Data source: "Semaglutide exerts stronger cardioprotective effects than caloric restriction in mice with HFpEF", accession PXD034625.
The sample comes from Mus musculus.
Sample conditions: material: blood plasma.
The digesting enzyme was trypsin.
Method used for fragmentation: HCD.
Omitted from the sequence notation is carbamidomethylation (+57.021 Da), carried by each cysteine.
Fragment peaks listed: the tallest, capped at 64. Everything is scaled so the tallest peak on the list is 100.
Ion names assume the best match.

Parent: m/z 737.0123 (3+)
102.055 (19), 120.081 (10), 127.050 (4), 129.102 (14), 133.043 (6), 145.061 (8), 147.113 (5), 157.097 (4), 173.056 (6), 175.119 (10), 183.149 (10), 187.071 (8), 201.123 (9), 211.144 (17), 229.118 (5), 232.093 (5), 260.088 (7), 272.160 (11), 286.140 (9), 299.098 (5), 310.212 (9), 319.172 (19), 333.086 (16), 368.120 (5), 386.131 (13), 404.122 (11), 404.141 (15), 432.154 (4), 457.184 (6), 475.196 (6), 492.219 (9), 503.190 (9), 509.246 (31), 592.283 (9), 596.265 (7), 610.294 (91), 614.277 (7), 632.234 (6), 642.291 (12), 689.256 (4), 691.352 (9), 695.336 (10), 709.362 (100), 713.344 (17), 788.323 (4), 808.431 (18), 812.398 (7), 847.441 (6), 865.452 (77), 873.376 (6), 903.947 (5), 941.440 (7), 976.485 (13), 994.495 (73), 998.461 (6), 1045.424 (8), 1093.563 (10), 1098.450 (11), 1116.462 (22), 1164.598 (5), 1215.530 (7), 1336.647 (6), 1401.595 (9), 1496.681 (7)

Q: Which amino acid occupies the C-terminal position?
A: That is arginine (R).

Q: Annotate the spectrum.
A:
709.362 y6+
610.294 y5+
865.452 y8+
994.495 y9+
509.246 y4+
1116.462 b12+
319.172 y3+
102.055 Imm-E
808.431 y7+
211.144 internal PL
713.344 b8+
333.086 internal CGD
404.141 b5+
129.102 internal GV-CO
386.131 b5-H2O+
976.485 y9-H2O+
642.291 internal PLVCGD
404.122 internal CGDA
1098.450 b12-H2O+
695.336 b8-H2O+
175.119 y1+
183.149 internal PL-CO
1093.563 y10+
492.219 y4-NH3+
201.123 internal VT
310.212 internal PLV
592.283 y5-H2O+
691.352 y6-H2O+
286.140 internal DAV
1401.595 b15+
145.061 a2+
187.071 internal DA
1045.424 b11+
1496.681 y14+
596.265 b7-H2O+
614.277 b7+
260.088 b3+
1215.530 b13+
133.043 Imm-C(cam)
847.441 y8-H2O+
173.056 b2+
873.376 b9+
1336.647 y13+
1164.598 y11+
299.098 b4-H2O+
229.118 internal VE
232.093 a3+
432.154 internal VCGD
157.097 internal GV

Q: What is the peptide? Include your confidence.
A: GDSGSPLVCGDAVEGVVTW[+3.9949]GSR
Confidence: 90%

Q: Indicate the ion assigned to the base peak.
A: The peak at m/z 709.362 is the ion y6+, which here means the last 6 residues (VTWGSR), charge 1+.